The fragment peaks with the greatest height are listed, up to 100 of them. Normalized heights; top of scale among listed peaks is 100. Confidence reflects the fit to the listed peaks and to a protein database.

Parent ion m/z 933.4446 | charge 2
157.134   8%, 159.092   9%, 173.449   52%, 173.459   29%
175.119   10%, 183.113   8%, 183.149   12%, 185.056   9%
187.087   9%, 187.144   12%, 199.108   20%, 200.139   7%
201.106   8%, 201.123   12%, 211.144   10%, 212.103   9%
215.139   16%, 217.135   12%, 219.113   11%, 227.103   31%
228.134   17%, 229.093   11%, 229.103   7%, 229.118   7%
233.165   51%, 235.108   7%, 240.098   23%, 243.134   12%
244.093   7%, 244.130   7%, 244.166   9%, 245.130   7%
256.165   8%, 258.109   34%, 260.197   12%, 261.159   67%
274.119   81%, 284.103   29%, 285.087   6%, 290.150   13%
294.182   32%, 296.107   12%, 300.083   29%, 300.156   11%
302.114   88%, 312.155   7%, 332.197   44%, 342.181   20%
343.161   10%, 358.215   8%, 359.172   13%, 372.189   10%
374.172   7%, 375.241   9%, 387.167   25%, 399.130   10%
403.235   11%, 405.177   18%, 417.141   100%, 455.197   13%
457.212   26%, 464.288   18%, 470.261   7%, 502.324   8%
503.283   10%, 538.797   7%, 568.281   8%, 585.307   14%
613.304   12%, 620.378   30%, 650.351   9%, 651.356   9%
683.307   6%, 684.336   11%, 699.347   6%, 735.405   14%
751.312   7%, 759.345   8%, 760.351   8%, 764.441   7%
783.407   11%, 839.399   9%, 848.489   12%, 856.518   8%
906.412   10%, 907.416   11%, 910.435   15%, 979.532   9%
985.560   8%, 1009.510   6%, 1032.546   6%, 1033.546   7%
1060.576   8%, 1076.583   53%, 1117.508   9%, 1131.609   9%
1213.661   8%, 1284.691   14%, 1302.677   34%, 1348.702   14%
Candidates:
  DWDFPEPMLN(+0.98)GVAVFK [99%]
Modified residues: deamidation on N10
Chemical formula: C88H124N18O25S
Mass error: +2.2 ppm
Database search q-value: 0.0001
Source protein: MFS transporter (HMPREF0397_1482, D5RE47)
Organism: Fusobacterium nucleatum
Residues the ladder does not order: D1-W2, P5-E6, G11-V12, A13-V14, F15-K16
Matched peaks:
* 159.092 = W immonium
* 228.134 = int. GVA
* 274.119 = a2
* 284.103 = b2-H2O
* 294.182 = y2
* 302.114 = b2
* 343.161 = int. N(+0.98)GVA
* 374.172 = int. FPE
* 375.241 = y3-H2O
* 399.130 = b3-H2O
* 417.141 = b3
* 455.197 = int. PEPM
* 457.212 = int. PMLN(+0.98)
* 464.288 = y4
* 538.797 = y10++
* 568.281 = int. PEPML
* 613.304 = int. PMLN(+0.98)GV
* 620.378 = y6
* 683.307 = int. PEPMLN(+0.98)
* 735.405 = y7
* 848.489 = y8
* 979.532 = y9
* 1076.583 = y10
* 1302.677 = y12

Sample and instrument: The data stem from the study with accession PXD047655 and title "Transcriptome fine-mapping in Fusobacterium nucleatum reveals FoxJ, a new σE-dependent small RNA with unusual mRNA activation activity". Source species: Fusobacterium nucleatum subsp. nucleatum ATCC 23726. The sample: strain: ATCC 23726; material: cells; genome: NZ_CP028109.1. Digestion enzyme: trypsin. The measurements used Orbitrap Fusion as the mass spectrometer and HCD for fragmentation.